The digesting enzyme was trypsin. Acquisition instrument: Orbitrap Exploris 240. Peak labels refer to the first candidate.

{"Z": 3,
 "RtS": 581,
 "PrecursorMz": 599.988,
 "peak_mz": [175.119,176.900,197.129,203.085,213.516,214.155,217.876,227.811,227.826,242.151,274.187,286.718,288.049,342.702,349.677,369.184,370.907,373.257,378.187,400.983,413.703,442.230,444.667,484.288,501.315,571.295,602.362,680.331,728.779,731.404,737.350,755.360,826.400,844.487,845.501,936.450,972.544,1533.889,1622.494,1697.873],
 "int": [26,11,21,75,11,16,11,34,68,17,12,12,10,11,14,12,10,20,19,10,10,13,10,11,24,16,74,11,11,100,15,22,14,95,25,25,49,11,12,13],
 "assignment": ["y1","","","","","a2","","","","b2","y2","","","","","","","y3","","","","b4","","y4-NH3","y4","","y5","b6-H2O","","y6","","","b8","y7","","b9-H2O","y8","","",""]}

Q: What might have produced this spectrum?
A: QLAEQQGAQIETQVVR, near certain, 99%

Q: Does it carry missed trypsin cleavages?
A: None.

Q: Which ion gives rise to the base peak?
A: What appears at m/z 731.404 is y6, namely the last 6 residues (ETQVVR), charge 1+.